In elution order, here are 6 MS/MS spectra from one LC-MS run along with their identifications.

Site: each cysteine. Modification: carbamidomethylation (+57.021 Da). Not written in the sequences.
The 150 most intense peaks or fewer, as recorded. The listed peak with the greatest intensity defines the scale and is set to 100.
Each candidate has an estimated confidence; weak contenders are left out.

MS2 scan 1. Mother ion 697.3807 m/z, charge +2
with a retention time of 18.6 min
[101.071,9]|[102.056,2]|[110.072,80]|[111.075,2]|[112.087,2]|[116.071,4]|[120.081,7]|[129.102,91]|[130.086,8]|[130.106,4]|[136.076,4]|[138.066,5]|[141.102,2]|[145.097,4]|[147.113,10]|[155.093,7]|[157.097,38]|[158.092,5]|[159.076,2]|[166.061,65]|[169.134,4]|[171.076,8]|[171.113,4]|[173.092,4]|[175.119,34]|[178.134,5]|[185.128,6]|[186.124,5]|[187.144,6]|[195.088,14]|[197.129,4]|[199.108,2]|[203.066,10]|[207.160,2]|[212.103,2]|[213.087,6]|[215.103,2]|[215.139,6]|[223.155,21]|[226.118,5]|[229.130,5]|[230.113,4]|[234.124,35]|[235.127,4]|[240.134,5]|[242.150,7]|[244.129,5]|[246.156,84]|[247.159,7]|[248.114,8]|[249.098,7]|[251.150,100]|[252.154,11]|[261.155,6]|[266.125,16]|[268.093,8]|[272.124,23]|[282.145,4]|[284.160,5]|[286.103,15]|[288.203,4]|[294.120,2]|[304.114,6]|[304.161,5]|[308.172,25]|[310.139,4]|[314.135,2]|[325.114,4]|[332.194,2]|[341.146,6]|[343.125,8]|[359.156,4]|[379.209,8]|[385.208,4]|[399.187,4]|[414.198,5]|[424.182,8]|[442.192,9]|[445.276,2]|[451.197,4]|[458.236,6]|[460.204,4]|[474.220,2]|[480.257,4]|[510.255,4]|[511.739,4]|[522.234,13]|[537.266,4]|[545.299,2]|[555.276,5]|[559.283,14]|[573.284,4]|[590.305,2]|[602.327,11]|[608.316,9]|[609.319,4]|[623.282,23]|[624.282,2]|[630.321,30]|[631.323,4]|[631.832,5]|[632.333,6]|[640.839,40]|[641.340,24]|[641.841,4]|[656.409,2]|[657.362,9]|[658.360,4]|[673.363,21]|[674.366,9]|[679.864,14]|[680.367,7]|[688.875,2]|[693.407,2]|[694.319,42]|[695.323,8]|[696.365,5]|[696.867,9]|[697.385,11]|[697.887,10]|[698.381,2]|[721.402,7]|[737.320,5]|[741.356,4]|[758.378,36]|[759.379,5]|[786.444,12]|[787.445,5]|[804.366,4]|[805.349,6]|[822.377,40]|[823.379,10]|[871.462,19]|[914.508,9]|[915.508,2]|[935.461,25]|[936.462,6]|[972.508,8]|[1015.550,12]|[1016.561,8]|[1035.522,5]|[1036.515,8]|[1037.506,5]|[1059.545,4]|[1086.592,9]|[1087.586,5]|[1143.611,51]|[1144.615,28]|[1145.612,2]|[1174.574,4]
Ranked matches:
1. IHGATQIAGAIDAR - secure
PTMs: none
Theoretical neutral mass: 1392.7474 Da
Intensity explained: 43%
Bonds covered: 11 of 13
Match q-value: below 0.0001
Peaks accounted for: b2 251.150, y2 246.156, immonium H 110.072, y12 1143.611, y13++ 640.839, y1 175.119, y12 isotope 1144.615, b3 308.172, y13++ isotope 641.340, y7 673.363, a2 223.155, internal HGA 266.125, y8 786.444, y10 1015.550, y6 602.327, prec++ 697.385, b2 isotope 252.154, prec++ isotope 697.887, y11 1086.592, y9 914.508, immonium Q 101.071, b6 608.316, y7 isotope 674.366, y10 isotope 1016.561, b4 379.209, b7 721.402, internal IAG 242.150, y2 isotope 247.159, y13-H2O++ isotope 632.333, y2-NH3 229.130, y1-NH3 158.092, y11 isotope 1087.586, y13-H2O++ 631.832, y8 isotope 787.445, internal GAT 230.113, y13++ 2nd isotope 641.841, b5 480.257, b6 isotope 609.319, y12 2nd isotope 1145.612, internal GAT-H2O 212.103, immonium R-NH3 112.087, y9 isotope 915.508, immonium H isotope 111.075, prec-NH3++ 688.875, b6-H2O 590.305, a7 693.407, y5 545.299
Probable second peptide in the scan: GVDSTLQATAM[Oxidation]ER, charge 2, m/z 697.83; its peaks: b2 157.097, b3 272.124, y2 304.161, b4 359.156, y3 451.197, b5 460.204, y4 522.234, b6 573.284, y5 623.282, y6 694.319, y7 822.377, y8 935.461, y9 1036.515

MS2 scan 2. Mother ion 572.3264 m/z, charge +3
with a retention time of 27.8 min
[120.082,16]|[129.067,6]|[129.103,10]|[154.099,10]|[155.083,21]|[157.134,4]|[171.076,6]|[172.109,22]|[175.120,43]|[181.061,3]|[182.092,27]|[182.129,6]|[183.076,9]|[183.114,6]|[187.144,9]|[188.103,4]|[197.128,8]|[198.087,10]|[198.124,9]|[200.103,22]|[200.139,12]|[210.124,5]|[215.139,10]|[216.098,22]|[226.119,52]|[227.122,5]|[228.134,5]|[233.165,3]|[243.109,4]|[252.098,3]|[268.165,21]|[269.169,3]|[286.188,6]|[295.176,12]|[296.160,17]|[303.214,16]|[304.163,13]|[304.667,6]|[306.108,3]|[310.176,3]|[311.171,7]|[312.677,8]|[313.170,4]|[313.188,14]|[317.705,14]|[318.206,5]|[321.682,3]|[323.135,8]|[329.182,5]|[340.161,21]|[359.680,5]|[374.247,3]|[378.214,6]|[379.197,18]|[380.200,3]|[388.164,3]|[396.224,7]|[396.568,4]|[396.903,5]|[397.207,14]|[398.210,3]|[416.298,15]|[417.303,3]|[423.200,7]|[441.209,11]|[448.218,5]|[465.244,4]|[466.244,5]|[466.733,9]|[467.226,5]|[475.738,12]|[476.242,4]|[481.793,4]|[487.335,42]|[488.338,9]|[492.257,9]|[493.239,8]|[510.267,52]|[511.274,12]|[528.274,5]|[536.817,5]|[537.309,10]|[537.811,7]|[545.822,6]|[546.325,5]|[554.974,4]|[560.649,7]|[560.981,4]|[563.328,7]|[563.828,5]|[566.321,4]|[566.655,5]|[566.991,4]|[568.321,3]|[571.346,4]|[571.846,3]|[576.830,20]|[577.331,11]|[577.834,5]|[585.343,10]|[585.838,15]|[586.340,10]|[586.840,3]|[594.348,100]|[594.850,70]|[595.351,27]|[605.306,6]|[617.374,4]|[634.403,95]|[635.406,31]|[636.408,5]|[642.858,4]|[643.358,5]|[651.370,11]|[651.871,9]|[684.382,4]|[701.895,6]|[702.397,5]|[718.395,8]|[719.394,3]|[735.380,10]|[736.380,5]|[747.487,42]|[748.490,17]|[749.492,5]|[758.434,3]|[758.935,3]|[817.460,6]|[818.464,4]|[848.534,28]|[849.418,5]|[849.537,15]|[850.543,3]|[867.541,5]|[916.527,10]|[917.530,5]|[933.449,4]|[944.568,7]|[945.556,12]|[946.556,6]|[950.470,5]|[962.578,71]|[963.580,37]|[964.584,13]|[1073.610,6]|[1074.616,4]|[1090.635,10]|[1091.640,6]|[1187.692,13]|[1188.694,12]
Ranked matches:
1. QAITNPQNTLFAIKR - secure
PTMs: none
Theoretical neutral mass: 1713.9526 Da
Intensity explained: 77%
Bonds covered: 13 of 14
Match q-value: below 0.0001
Peaks accounted for: y10++ 594.348, y5 634.403, y8 962.578, y10++ isotope 594.850, b5-H2O 510.267, internal PQ 226.119, y1 175.120, y6 747.487, y4 487.335, y8 isotope 963.580, y5 isotope 635.406, y7 848.534, y10++ 2nd isotope 595.351, b2-H2O 182.092, internal TN 216.098, a2 172.109, b2 200.103, internal NPQ 340.161, y6 isotope 748.490, b3-NH3 296.160, immonium F 120.082, y2 303.214, y7 isotope 849.537, y3 416.298, y10-NH3++ 585.838, b3 313.188, b4-NH3 397.207, y5++ 317.705, y8 2nd isotope 964.584, y10 1187.692, y8-NH3 945.556, y10 isotope 1188.694, b3-H2O 295.176, b5-H2O isotope 511.274, y3-NH3++ 200.139, internal TNPQ 441.209, y11++ 651.370, y9-NH3++ 537.309, y10-H2O++ 585.343, y9 1090.635, internal IT 215.139, b7-H2O 735.380, internal TN-H2O 198.087, y10-NH3++ isotope 586.340, y4 isotope 488.338, internal PQ-CO 198.124, internal IT-CO 187.144, b2-NH3 183.076, y11++ isotope 651.871, internal IT-H2O 197.128, y8-H2O 944.568, y9-NH3++ isotope 537.811, internal ITN-H2O 311.171, b4-H2O 396.224, y2-NH3 286.188, y9++ 545.822, y12++ 701.895, y8-NH3 isotope 946.556, y9 isotope 1091.640, y9-NH3 1073.610, y5++ isotope 318.206, b9-H2O 950.470, b5 528.274, y9++ isotope 546.325, y9-H2O++ 536.817, prec-NH3+++ 566.655, y12++ isotope 702.397, b7-H2O isotope 736.380, y5 2nd isotope 636.408, internal ITN 329.182, y11-NH3++ isotope 643.358, internal PQ isotope 227.122, y6 2nd isotope 749.492, b8-H2O 849.418, y8++ 481.793, internal TN-CO 188.103, prec-NH3+++ isotope 566.991, y11-NH3++ 642.858, y5-NH3 617.374, y9-NH3 isotope 1074.616, prec-H2O+++ 566.321, internal QN 243.109, b4-NH3 isotope 398.210, y10-NH3++ 2nd isotope 586.840, y7 2nd isotope 850.543, y6++ 374.247, y13++ 758.434, y3 isotope 417.303, y13++ isotope 758.935
Probable second peptide in the scan: QVVVLCNLAK, charge 2, m/z 572.33; its peaks: b2 228.134, y5 605.306, y6 718.395, y7 817.460, y8 916.527

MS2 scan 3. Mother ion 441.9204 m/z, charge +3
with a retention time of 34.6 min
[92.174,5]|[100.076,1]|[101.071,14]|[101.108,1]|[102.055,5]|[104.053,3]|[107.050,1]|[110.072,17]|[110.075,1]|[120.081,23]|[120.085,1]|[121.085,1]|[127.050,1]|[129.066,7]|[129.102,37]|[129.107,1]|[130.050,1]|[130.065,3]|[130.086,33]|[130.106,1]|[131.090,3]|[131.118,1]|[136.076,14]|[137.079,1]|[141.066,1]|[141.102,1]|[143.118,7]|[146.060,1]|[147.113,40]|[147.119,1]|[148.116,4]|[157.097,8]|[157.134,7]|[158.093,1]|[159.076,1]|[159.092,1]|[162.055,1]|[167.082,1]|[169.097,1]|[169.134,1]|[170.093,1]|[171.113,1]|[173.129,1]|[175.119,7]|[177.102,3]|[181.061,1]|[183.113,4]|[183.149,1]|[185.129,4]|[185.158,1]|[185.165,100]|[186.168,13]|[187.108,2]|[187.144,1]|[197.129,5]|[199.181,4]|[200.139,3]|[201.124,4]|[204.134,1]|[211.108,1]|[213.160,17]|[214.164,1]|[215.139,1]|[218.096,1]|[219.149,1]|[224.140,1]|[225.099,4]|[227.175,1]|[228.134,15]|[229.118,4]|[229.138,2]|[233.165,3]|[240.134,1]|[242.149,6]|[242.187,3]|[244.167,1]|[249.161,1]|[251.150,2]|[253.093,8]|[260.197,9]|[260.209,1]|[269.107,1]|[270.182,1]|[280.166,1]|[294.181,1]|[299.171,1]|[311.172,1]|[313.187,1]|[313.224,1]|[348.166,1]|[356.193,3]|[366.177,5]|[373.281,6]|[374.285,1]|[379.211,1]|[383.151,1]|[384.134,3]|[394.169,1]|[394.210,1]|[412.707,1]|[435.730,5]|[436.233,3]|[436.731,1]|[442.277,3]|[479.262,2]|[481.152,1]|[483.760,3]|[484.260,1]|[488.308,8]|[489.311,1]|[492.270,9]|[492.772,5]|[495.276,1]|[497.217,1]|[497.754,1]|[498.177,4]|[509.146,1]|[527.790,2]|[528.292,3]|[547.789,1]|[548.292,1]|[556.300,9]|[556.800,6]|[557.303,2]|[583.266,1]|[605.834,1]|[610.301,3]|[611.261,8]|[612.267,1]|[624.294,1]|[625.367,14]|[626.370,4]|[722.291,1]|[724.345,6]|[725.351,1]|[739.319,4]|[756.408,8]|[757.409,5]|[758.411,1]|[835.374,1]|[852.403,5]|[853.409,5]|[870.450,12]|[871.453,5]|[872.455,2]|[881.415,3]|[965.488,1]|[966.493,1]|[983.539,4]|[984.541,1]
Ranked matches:
1. LVGALNMHDLLK - secure
PTMs: none
Theoretical neutral mass: 1322.7380 Da
Intensity explained: 74%
Bonds covered: 11 of 11
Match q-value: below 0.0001
Peaks accounted for: a2 185.165, y1 147.113, y1-H2O 129.102, y1-NH3 130.086, b2 213.160, immonium H 110.072, internal LN 228.134, internal GA-CO 101.071, y5 625.367, a2 isotope 186.168, y7 870.450, y8++ 492.270, y2 260.197, y10++ 556.300, y6 756.408, y4 488.308, internal HD 253.093, internal VG 157.097, internal AL-CO 157.134, internal GA 129.066, internal GAL 242.149, y3 373.281, y10++ isotope 556.800, y7 isotope 871.453, y8++ isotope 492.772, y7++ 435.730, internal HDL 366.177, y6 isotope 757.409, internal NMHD 498.177, y8 983.539, internal LL-CO 199.181, internal AL 185.129, y5 isotope 626.370, internal DL-CO 201.124, y1 isotope 148.116, internal DL 229.118, internal HD-CO 225.099, immonium M 104.053, y7++ isotope 436.233, internal LN-CO 200.139, internal MHD 384.134, internal GALN 356.193, y1-NH3 isotope 131.090, y9++ isotope 528.292, y8-NH3++ 483.760, a3 242.187, internal HDLL 479.262, y9++ 527.790, y7 2nd isotope 872.455, y10++ 2nd isotope 557.303, internal LN isotope 229.138, internal MH 269.107, y7++ 2nd isotope 436.731, y10-NH3++ isotope 548.292, y10-NH3++ 547.789, internal MHDL 497.217, internal NMH 383.151, y4 isotope 489.311, y8 isotope 984.541, b2 isotope 214.164, immonium K 101.108, y3 isotope 374.285, y8-NH3++ isotope 484.260, y11++ 605.834, b3 270.182, y6 2nd isotope 758.411, y3++ 187.144, y5++ 313.187, internal LL 227.175, internal ALN 299.171

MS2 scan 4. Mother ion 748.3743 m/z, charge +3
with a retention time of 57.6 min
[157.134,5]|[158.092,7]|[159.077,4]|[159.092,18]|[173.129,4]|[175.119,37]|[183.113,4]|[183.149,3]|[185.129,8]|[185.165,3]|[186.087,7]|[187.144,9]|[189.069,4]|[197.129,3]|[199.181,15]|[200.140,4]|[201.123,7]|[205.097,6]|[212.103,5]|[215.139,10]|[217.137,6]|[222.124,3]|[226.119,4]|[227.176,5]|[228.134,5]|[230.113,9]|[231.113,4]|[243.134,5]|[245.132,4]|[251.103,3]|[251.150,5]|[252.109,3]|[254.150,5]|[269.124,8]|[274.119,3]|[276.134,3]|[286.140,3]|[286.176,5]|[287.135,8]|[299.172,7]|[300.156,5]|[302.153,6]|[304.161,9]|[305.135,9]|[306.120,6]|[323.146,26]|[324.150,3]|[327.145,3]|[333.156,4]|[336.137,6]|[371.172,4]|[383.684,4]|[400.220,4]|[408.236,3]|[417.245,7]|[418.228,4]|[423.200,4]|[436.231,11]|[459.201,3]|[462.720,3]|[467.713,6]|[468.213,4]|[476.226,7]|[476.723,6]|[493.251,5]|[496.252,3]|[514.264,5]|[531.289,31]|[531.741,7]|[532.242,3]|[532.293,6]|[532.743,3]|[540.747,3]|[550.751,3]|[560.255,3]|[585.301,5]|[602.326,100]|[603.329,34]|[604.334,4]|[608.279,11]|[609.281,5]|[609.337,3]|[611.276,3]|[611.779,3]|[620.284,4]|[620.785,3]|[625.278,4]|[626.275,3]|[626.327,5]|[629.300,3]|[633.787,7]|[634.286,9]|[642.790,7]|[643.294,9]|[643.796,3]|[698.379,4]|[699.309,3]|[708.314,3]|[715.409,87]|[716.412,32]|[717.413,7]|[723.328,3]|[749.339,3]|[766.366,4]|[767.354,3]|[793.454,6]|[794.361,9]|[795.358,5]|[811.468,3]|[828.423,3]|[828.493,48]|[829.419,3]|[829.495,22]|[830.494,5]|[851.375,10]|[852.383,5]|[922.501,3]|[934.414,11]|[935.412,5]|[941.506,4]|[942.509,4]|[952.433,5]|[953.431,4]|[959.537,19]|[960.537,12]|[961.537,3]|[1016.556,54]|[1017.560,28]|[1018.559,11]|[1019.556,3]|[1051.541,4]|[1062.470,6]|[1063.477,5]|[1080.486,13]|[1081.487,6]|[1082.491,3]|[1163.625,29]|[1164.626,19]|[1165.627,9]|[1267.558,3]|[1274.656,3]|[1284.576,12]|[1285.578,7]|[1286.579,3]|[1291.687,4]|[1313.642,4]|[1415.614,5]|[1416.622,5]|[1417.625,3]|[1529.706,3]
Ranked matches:
1. ANHIGDWGTQFGMLIANLER - secure
PTMs: none
Theoretical neutral mass: 2242.0953 Da
Intensity explained: 86%
Bonds covered: 18 of 19
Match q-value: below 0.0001
Peaks accounted for: y5 602.326, y6 715.409, y9 1016.556, y7 828.493, y1 175.119, y5 isotope 603.329, y6 isotope 716.412, y4 531.289, y10 1163.625, y9 isotope 1017.560, b3 323.146, y7 isotope 829.495, y10 isotope 1164.626, y8 959.537, immonium W 159.092, internal LI-CO 199.181, b10 1080.486, b12 1284.576, y8 isotope 960.537, b6 608.279, y9 2nd isotope 1018.559, b4 436.231, b9-H2O 934.414, b8 851.375, internal LE-CO 215.139, y2 304.161, b7 794.361, b12++ isotope 643.294, y10 2nd isotope 1165.627, b3-H2O 305.135, internal TQ 230.113, b12-H2O++ isotope 634.286, internal IA 185.129, y2-NH3 287.135, internal IAN 299.172, b12++ 642.790, b12 isotope 1285.578, b5-NH3 476.226, b12-H2O++ 633.787, y3 417.245, b2 186.087, a2 158.092, b10-H2O++ 531.741, y6 2nd isotope 717.413, b9-H2O++ 467.713, b10 isotope 1081.487, y4 isotope 532.293, b3-NH3 306.120, internal FG 205.097, internal GML 302.153, internal ML-CO 217.137, internal FGM 336.137, b10-H2O 1062.470, b13 isotope 1416.622, y7 2nd isotope 830.494, b10-H2O isotope 1063.477, b9-H2O isotope 935.412, internal LI 227.176, b8 isotope 852.383, y4-NH3 514.264, b6 isotope 609.281, b13 1415.614, internal NL 228.134, y5-NH3 585.301, b5 493.251, internal IA-CO 157.134, internal TQ-H2O 212.103, internal HI 251.150, b9 952.433, b7 isotope 795.358, internal LE 243.134, b9-H2O++ isotope 468.213, b9 isotope 953.431, y5 2nd isotope 604.334, y6-NH3 698.379, y3-NH3 400.220, internal GT 159.077, a7 766.366, internal HIGD 423.200, internal GM 189.069, internal QFG 333.156, internal NL-CO 200.140, internal ML 245.132, y11 1291.687, b3 isotope 324.150, b10-H2O++ isotope 532.242, b10-H2O++ 2nd isotope 532.743, y8 2nd isotope 961.537, b13-H2O++ 699.309, internal NH 252.109, b13 2nd isotope 1417.625, b10++ 540.747, b12++ 2nd isotope 643.796, internal QF 276.134, a4 408.236, internal IGD 286.140, y7-NH3 811.468, b13++ 708.314, y11-NH3 1274.656, b12 2nd isotope 1286.579, y9 3rd isotope 1019.556, b12-NH3 1267.558, b10 2nd isotope 1082.491

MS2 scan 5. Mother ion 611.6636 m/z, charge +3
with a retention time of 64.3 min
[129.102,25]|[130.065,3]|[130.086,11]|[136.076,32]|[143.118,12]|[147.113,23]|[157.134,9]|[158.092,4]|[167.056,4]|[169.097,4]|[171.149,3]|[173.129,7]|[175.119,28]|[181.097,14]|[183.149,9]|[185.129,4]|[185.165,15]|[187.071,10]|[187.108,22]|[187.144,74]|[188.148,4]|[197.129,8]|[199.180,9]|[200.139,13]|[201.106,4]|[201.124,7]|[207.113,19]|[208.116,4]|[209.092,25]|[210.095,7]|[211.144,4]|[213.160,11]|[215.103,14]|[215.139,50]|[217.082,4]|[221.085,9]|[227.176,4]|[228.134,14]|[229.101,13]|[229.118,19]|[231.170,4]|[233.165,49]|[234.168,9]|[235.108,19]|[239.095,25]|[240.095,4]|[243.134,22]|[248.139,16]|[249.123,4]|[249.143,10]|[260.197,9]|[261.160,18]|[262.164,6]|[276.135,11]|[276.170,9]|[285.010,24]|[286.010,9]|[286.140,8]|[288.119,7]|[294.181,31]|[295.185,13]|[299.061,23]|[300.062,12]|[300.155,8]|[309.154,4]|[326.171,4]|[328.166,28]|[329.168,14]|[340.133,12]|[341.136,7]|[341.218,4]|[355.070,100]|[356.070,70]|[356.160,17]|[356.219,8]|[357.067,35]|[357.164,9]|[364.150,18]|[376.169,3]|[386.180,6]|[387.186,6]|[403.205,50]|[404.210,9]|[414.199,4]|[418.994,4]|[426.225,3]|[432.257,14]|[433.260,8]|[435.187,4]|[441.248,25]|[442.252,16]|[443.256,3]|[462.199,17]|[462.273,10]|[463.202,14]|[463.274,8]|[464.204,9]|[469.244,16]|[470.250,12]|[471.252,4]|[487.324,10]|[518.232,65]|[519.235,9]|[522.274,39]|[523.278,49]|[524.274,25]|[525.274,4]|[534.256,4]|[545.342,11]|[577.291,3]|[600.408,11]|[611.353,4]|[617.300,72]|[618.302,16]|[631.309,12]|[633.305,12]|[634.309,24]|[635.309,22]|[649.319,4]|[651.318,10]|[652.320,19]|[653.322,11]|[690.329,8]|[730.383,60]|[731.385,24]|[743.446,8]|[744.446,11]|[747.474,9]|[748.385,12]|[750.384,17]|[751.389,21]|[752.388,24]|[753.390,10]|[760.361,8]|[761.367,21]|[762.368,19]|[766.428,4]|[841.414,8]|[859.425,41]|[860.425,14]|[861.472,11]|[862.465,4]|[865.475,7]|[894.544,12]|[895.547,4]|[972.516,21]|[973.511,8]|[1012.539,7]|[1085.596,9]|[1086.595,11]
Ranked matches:
1. TLFTDAVLLELVDNNR - secure
PTMs: none
Theoretical neutral mass: 1831.9680 Da
Intensity explained: 29%
Bonds covered: 10 of 15
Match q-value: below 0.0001
Peaks accounted for: a2 187.144, y5 617.300, y4 518.232, y6 730.383, b2 215.139, y3 403.205, y7 859.425, y1 175.119, y6 isotope 731.385, y8 972.516, internal FTD 364.150, y5 isotope 618.302, y7 isotope 860.425, b7 748.385, b6-H2O 631.309, b8 861.472, y9 isotope 1086.595, y3 isotope 404.210, y9 1085.596, y4 isotope 519.235, b2-H2O 197.129, y7-H2O 841.414, internal LLE 356.219, internal DAV 286.140, internal TDA 288.119, internal TDAV 387.186, y3-NH3 386.180, y5++ 309.154, b6 649.319, internal FTDA 435.187, y1-NH3 158.092, a2 isotope 188.148
Probable second peptide in the scan: YGGLSEM[Oxidation]AIFFIGGIIK, charge 3, m/z 611.33; its peaks: y1 147.113, y2 260.197, y5 487.324, y6 600.408, y7 747.474, y8 894.544

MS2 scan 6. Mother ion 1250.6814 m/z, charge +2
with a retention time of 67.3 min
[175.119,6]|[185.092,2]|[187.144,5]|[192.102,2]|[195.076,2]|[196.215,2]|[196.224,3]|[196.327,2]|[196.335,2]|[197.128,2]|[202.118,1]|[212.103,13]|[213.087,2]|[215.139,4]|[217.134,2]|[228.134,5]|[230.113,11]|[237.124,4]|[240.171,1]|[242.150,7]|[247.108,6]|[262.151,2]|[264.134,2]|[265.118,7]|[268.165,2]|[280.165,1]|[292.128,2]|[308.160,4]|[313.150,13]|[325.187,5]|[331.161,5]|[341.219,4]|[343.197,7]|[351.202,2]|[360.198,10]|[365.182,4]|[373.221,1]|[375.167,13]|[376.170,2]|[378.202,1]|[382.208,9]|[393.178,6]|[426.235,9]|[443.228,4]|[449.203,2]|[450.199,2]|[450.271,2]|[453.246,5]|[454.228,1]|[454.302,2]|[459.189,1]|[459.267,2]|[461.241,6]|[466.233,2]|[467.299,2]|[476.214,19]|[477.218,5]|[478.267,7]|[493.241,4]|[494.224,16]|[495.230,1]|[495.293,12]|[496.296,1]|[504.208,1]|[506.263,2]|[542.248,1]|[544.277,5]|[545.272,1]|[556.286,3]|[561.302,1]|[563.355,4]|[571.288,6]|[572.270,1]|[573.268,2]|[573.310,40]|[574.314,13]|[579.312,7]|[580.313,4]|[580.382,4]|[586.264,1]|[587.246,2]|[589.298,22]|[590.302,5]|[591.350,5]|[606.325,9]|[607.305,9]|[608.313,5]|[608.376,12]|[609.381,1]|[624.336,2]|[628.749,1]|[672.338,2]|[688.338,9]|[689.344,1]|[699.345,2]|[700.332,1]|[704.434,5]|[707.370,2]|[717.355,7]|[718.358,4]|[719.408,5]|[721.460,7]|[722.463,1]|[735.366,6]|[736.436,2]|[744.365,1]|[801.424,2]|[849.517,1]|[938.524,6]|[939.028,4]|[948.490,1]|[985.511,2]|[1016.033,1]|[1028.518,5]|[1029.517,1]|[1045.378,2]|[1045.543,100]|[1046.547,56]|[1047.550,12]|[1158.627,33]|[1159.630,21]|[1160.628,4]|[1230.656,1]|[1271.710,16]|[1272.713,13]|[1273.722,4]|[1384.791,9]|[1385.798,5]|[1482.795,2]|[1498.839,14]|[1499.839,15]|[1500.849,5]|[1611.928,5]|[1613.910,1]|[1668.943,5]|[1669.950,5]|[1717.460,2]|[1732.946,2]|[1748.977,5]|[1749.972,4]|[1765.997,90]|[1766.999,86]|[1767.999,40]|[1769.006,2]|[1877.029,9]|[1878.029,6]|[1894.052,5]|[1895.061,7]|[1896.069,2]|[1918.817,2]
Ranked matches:
1. YTQTLQPGLNLIIPFIDNVGQR - secure
PTMs: none
Theoretical neutral mass: 2499.3486 Da
Intensity explained: 85%
Bonds covered: 19 of 21
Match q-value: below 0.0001
Peaks accounted for: y9 1045.543, y16 1765.997, y16 isotope 1766.999, y9 isotope 1046.547, y5 573.310, y16 2nd isotope 1767.999, y10 1158.627, b5-H2O 589.298, y10 isotope 1159.630, b4-H2O 476.214, y11 1271.710, b4 494.224, y13 isotope 1499.839, y13 1498.839, y5 isotope 574.314, internal TQT-H2O 313.150, y11 isotope 1272.713, b3-H2O 375.167, internal TQ-H2O 212.103, y9 2nd isotope 1047.550, internal PGLNL 495.293, internal PGLNLI 608.376, internal TQ 230.113, y3 360.198, y12 1384.791, b5 607.305, internal PGLN 382.208, y6 688.338, y17-NH3 1877.029, b6-H2O 717.355, internal QTL 343.197, a5 579.312, y17 isotope 1895.061, b2 265.118, internal LQ 242.150, b6 735.366, y17-NH3 isotope 1878.029, b3 393.178, y1 175.119, b2-H2O 247.108, y17-H2O++ 938.524, y9-NH3 1028.518, internal TQT 331.161, y15 isotope 1669.950, y17 1894.052, internal LN 228.134, y15 1668.943, y12 isotope 1385.798, internal QTL-H2O 325.187, y14 1611.928, y16-NH3 1748.977, y13 2nd isotope 1500.849, b5-H2O isotope 590.302, b4-H2O isotope 477.218, b5 isotope 608.313, internal TL-CO 187.144, y10 2nd isotope 1160.628, internal TL 215.139, y11 2nd isotope 1273.722, b6-H2O isotope 718.358, y16-NH3 isotope 1749.972, internal LNL 341.219, y17-H2O++ isotope 939.028, a5 isotope 580.313, a3 365.182, a2 237.124, y5-NH3 556.286, y17 2nd isotope 1896.069, y16 3rd isotope 1769.006, internal PGL 268.165, y4 459.267, internal LNLI 454.302, b3-H2O isotope 376.170, y7 801.424, a4 466.233, a6 707.370, internal TL-H2O 197.128, y8 948.490, internal PGLNL isotope 496.296, y9-NH3 isotope 1029.517, b4 isotope 495.230, internal PGLNLI isotope 609.381, y6 isotope 689.344, internal TQ-CO 202.118

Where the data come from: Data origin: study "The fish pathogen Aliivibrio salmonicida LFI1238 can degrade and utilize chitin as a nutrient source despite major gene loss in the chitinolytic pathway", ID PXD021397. Material from Aliivibrio salmonicida LFI1238 was analysed. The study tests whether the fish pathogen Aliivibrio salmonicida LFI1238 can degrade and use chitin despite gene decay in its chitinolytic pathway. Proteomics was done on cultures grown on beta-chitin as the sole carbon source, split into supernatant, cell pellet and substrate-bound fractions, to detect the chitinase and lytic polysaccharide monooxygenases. Conditions of this sample: strain: LFI1238; medium: minimal medium with 1% beta-chitin as sole carbon source; time: mid-exponential phase. Proteins were proteolysed with trypsin. Instrument = Q Exactive; fragmentation = HCD.